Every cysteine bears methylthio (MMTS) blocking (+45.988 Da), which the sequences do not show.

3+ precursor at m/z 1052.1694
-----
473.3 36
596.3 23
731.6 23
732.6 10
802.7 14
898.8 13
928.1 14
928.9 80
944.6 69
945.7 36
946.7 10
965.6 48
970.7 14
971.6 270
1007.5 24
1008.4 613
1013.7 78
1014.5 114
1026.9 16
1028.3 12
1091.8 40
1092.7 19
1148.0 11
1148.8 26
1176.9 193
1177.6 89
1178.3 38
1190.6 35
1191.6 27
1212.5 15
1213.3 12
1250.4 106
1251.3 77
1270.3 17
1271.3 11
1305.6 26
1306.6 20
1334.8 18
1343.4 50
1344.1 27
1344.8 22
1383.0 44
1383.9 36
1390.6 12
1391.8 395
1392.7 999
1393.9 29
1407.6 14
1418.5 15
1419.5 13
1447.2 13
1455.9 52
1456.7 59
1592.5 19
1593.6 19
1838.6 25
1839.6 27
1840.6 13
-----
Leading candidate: DQ[Deamidated]KPWFGIEQEYTLLDMDGRPFGWPK
Chance of being right: 0.50
Runners-up: DQKPWFGIEQEYTLLDMDGRPFGWPK via the M+1 peak (0.15); DQKPWFGIEQ[Deamidated]EYTLLDMDGRPFGWPK (0.15); another sequence or form (0.20)
Measured neutral mass: 3153.486 Da
Fragment annotation for the first candidate: 731.6: y6 | 732.6: y6 13C | 944.6: y8 | 945.7: y8 13C | 1091.8: y18^2 | 1176.9: y20^2 | 1190.6: y10 | 1191.6: y10 13C | 1250.4: y21^2 | 1305.6: y11 | 1306.6: y11 13C | 1343.4: y22^2 | 1391.8: y23^2 | 1455.9: y24^2

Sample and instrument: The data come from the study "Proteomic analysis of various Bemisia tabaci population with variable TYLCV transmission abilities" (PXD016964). The sample was obtained from Bemisia tabaci. Recorded for this sample: material: whole adult insects; medium: cotton seedlings. Protein digestion was performed with trypsin. Instrument = LTQ Orbitrap Velos. Fragments were measured at unit resolution, so match them within 0.5 m/z.